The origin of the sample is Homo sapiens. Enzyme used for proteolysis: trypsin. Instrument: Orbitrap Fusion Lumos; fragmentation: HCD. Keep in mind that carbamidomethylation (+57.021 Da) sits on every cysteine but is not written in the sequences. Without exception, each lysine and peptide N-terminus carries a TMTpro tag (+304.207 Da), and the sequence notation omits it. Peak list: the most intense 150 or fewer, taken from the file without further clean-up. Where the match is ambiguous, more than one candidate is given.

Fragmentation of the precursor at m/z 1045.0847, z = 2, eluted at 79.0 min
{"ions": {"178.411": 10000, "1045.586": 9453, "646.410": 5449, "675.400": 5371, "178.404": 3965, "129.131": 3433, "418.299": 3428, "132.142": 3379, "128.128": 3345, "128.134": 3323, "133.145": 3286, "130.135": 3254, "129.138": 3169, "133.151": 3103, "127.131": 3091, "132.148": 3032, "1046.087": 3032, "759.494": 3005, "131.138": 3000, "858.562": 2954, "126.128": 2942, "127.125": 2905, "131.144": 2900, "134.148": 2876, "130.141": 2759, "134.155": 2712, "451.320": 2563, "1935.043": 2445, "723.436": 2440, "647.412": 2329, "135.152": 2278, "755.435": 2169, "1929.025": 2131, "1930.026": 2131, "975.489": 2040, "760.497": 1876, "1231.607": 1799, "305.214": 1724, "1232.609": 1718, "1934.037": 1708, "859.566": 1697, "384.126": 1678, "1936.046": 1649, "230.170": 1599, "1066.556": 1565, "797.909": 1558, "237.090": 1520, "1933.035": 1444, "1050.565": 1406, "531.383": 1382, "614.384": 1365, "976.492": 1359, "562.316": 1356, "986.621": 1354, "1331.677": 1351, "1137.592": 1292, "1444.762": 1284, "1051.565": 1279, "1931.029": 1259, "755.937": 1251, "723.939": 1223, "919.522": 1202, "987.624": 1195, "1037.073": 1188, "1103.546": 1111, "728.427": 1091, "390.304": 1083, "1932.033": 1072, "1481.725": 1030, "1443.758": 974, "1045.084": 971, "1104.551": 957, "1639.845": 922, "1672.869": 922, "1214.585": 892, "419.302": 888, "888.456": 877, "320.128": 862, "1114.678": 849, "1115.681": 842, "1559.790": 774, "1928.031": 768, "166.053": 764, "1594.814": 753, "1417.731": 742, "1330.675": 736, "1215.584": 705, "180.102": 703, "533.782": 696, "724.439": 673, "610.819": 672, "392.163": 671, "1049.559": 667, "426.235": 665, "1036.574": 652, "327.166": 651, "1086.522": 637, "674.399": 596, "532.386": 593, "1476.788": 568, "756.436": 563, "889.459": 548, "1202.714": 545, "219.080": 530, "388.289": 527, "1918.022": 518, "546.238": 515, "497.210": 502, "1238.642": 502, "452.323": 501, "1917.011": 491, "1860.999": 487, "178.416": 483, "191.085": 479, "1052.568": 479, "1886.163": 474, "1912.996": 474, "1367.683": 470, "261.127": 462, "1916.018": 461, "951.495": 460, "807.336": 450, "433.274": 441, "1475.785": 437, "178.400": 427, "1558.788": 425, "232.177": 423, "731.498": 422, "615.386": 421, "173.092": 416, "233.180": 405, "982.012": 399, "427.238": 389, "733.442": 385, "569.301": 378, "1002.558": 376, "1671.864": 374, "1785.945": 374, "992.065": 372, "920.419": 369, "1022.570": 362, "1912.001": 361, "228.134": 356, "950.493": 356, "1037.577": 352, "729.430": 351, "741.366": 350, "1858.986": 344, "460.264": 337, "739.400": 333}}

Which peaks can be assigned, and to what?
451.320 → y(1)
614.384 → y(2)
728.427 → y(3)
888.456 → y(4)
975.489 → y(5)
1103.546 → y(6)
1231.607 → y(7)
1330.675 → y(8)
1443.758 → y(9)
1558.788 → y(10)
1671.864 → y(11)
418.299 → b(1)
531.383 → b(2)
646.410 → b(3)
759.494 → b(4)
858.562 → b(5)
986.621 → b(6)
1114.678 → b(7)
1475.785 → b(10)
1086.522 → y(6)-NH3
1214.585 → y(7)-NH3
390.304 → a(1)
731.498 → a(4)
1036.574 → parent-NH3²⁺
1045.084 → parent²⁺
305.214 → cleaved tag
126.128 → reporter
127.125 → reporter
127.131 → reporter
128.128 → reporter
128.134 → reporter
129.131 → reporter
129.138 → reporter
130.135 → reporter
130.141 → reporter
131.138 → reporter
131.144 → reporter
132.142 → reporter
132.148 → reporter
133.145 → reporter
133.151 → reporter
134.148 → reporter
134.155 → reporter
135.152 → reporter
419.302 → b(1) 13C
452.323 → y(1) 13C
532.386 → b(2) 13C
615.386 → y(2) 13C
647.412 → b(3) 13C
729.430 → y(3) 13C
760.497 → b(4) 13C
859.566 → b(5) 13C
889.459 → y(4) 13C
976.492 → y(5) 13C
987.624 → b(6) 13C
1037.073 → parent-NH3²⁺ 13C
1037.577 → parent-NH3²⁺ 13C2
1104.551 → y(6) 13C
1115.681 → b(7) 13C
1215.584 → y(7)-NH3 13C
1232.609 → y(7) 13C
1444.762 → y(9) 13C
1476.788 → b(10) 13C
1559.790 → y(10) 13C

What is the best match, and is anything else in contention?
LLDLVQQSCNYK
Est. probability: 99%
Not ruled out: none found

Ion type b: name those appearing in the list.
b1, b2, b3, b4, b5, b6, b7 and b10.

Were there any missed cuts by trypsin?
No site was missed.

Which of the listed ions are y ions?
y1, y2, y3, y4, y5, y6, y7, y8, y9, y10 and y11.